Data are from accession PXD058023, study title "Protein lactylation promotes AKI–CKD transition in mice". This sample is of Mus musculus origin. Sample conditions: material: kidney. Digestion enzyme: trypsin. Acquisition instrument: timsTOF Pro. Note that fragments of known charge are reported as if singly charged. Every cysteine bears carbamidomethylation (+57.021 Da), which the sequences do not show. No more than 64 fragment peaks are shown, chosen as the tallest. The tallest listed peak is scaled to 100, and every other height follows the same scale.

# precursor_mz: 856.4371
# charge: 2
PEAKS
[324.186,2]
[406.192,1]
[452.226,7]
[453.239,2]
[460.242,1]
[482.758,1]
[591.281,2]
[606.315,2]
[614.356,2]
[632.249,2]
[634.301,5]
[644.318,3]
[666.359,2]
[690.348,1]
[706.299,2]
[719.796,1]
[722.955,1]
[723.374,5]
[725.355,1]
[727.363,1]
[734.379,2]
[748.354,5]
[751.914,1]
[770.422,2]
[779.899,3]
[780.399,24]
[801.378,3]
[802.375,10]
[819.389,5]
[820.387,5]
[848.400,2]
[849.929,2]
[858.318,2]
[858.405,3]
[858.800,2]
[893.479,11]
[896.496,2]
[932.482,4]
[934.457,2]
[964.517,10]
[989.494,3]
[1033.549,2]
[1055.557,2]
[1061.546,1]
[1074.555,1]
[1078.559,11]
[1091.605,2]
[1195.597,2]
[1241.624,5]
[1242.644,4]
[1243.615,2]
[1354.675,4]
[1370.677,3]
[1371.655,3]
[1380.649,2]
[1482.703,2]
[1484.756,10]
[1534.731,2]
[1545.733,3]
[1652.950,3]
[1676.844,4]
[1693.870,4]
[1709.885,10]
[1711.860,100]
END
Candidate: EVLEYNALGGK[+86.0368]YNR (0.90)
Formula: C76H118N20O25
Calculated mass: 1710.8577 Da
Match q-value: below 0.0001
From protein: Farnesyl pyrophosphate synthase (Fdps, Q920E5)
Location: 47-60
Organism: Mus musculus
Precursor neutral mass: 1710.860 Da
Order taken from the database: E1-L3, Y12-R14
Fragment annotation:
* 324.186 = b3-H2O
* 452.226 = y3
* 453.239 = b4-H2O
* 482.758 = y8(2+)
* 606.315 = a5
* 634.301 = b5
* 666.359 = y4
* 723.374 = y5
* 748.354 = b6
* 780.399 = y6
* 801.378 = b7-H2O
* 802.375 = b7-NH3
* 819.389 = b7
* 820.387 = b7+i
* 893.479 = y7
* 932.482 = b8
* 964.517 = y8
* 989.494 = b9
* 1061.546 = y9-NH3
* 1078.559 = y9
* 1241.624 = y10
* 1242.644 = b11-H2O
* 1243.615 = b11-NH3
* 1370.677 = y11
* 1711.860 = p